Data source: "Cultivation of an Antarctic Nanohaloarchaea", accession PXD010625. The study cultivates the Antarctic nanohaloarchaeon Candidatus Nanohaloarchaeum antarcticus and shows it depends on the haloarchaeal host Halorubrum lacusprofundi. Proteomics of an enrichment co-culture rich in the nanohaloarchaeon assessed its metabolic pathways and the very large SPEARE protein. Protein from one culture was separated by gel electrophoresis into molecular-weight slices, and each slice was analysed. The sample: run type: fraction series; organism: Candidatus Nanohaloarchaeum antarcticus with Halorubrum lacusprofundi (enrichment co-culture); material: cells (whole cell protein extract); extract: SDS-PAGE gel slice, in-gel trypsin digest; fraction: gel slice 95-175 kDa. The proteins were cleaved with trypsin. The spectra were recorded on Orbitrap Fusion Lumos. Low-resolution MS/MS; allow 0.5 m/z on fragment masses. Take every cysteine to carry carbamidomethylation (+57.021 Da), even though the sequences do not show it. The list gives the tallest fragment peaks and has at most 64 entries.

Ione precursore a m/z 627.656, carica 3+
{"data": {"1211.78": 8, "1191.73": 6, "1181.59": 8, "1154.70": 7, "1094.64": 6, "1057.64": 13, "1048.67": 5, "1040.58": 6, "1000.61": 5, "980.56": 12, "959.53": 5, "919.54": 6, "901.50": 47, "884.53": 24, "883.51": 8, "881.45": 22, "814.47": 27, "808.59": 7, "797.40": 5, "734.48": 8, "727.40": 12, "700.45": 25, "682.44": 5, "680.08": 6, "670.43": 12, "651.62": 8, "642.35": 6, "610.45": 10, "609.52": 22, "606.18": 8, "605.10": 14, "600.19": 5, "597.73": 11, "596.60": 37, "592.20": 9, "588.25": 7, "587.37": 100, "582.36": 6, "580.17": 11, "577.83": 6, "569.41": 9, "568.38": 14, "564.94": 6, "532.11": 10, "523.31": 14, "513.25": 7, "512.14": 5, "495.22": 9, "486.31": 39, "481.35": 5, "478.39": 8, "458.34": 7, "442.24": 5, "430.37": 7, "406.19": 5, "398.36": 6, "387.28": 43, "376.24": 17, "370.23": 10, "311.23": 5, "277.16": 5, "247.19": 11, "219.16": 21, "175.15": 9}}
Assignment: FVEFFGPGVSNLTVPDR (high, 99%)
Modifications: none; Intensity explained: 66%; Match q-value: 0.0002; Observed mass: 1879.946 Da; Residues the ladder does not order: F1-V2, P15-D16
Fragment ions: y1 175.15 | a2 219.16 | b2 247.19 | y3-NH3 370.23 | b3 376.24 | y3 387.28 | y8-H2O^2 442.24 | y4 486.31 | b4 523.31 | y11^2 577.83 | b11-H2O^2 582.36 | y5 587.37 | y5 M+1 588.25 | a5 642.35 | b5 670.43 | y13^2 680.08 | y6-H2O 682.44 | y6 700.45 | b6 727.40 | y7-NH3 797.40 | y7 814.47 | b8 881.45 | y8-H2O 883.51 | y8-NH3 884.53 | y8 901.50 | b9 980.56 | y9 1000.61 | y10-NH3 1040.58 | y10 1057.64 | y11 1154.70 | b11 1181.59 | y12 1211.78